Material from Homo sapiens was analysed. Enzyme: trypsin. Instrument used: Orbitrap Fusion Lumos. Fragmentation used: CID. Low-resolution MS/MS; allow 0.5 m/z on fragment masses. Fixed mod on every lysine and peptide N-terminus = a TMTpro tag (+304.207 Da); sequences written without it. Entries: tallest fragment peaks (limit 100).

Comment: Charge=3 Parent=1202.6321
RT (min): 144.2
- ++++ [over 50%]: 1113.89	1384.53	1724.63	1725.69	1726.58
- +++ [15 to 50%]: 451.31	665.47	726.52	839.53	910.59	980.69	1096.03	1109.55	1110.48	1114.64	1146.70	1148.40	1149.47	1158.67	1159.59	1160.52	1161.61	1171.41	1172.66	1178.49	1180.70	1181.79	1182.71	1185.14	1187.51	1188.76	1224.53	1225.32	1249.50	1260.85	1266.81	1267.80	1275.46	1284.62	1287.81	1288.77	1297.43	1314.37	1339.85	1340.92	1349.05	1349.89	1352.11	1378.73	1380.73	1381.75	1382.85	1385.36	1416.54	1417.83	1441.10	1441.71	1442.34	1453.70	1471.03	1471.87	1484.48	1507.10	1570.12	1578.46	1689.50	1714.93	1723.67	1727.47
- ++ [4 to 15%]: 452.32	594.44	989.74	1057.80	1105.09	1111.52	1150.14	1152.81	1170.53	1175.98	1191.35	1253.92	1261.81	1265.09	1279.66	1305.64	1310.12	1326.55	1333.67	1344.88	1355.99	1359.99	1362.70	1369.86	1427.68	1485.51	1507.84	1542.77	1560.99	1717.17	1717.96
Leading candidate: FAAAWEEVGDTFEKEETFALSSTK [confident, 99%]
PTMs: only the fixed ones | Calculated mass: 3604.8759 Da | Precursor error: -0.4 ppm | Bonds covered: 14 of 23 | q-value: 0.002 | Protein match: Coatomer subunit gamma-2 (COPG2, Q9UBF2) | Organism: Homo sapiens | Measured neutral mass: 3604.874 Da | Termini: one end was not made by the enzyme | Order not fixed by the main ion series: F1-A3, W5-E7, V8-G9, T11-F12, E13-E15, S22-T23
What each peak is: 1384.53 = b(19)(2+) | 1113.89 = y(14)(2+) | 1441.10 = b(20)(2+) | 1275.46 = b(17)(2+) | 1484.48 = b(21)(2+) | 726.52 = y(4) | 451.31 = y(1) | 1109.55 = b(7) | 1380.73 = b(10) | 1249.50 = y(17)(2+) | 665.47 = b(4) | 980.69 = b(6) or y(12)-H2O(2+) | 910.59 = y(6) | 1507.10 = y(21)(2+) | 1287.81 = y(9) | 1110.48 = b(7)+i | 839.53 = y(5) | 1171.41 = y(15)(2+) | 1158.67 = y(8) | 1288.77 = y(9)+i | 989.74 = y(12)(2+) | 1362.70 = b(10)-H2O | 1057.80 = y(7) | 594.44 = b(3)